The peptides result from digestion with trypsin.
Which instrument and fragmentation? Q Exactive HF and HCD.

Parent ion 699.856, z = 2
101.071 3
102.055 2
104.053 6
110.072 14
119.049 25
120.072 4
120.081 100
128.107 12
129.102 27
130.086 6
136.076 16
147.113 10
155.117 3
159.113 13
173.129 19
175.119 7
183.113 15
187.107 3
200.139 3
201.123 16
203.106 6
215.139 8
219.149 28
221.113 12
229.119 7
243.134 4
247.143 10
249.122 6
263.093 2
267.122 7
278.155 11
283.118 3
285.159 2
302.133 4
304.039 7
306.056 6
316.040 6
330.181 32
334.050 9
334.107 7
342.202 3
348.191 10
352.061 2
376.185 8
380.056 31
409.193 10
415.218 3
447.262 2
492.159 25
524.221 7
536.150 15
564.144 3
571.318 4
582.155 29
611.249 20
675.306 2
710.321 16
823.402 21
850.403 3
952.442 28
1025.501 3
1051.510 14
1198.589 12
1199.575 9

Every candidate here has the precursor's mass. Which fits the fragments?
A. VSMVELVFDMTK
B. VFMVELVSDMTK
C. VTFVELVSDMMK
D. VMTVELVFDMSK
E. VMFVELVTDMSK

C
The counts of b and y ions that match are 2 for A, 2 for B, 13 for C, 1 for D and 1 for E.

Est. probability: 99%
Fragment annotation: 102.055: imm E, 104.053: imm M, 120.081: imm F, 129.102: y1-18, 130.086: y1-17, 147.113: y1, 159.113: internal VS-28, 173.129: a2, 183.113: b2-18, 187.107: internal VS, 201.123: b2, 215.139: internal EL-28, 219.149: internal FV-28, 229.119: internal VE, 243.134: internal EL, 247.143: internal FV, 249.122: internal TF, 278.155: y2, 302.133: internal VSD, 330.181: b3-18, 334.107: internal SDM, 342.202: internal VEL, 348.191: b3, 376.185: internal FVE, 409.193: y3, 415.218: internal LVSD, 447.262: b4, 524.221: y4, 611.249: y5, 710.321: y6, 823.402: y7, 952.442: y8, 1051.510: y9, 1198.589: y10